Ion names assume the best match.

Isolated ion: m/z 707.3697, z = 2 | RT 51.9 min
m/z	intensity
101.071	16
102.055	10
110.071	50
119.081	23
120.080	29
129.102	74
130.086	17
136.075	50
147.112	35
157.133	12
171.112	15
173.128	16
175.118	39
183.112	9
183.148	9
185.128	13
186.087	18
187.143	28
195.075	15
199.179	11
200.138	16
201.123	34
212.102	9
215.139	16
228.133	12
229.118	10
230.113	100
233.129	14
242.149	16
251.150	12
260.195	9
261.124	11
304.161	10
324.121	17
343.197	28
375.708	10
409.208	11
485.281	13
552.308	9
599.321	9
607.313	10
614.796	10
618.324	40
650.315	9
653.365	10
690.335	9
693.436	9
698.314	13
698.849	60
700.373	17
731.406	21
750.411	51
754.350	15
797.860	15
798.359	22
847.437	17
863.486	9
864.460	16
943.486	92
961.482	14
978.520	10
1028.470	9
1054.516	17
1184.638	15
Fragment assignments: 101.07: Imm-Q, 129.10: y1-H2O, 130.09: y1-NH3, 136.08: Imm-Y, 147.11: y1, 212.10: b2-H2O, 230.11: b2, 343.20: b3, 618.32: y6, 731.41: y7, 943.49: y9, 1054.52: y10-NH3, 1184.64: y11
Possible identities:
* TQLQPDLPGGPYK (prob. 99%)
Modified residues: none; Formula: C64H100N16O20; Error: -3.6 ppm; Bond coverage: 6 of 12

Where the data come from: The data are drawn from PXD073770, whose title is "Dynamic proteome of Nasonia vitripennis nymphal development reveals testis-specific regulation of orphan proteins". The sample was obtained from Nasonia vitripennis. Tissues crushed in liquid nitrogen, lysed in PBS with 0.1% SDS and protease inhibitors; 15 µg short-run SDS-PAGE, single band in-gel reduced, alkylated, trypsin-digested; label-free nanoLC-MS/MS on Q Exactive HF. Enzyme: trypsin. MS instrument: Q Exactive HF.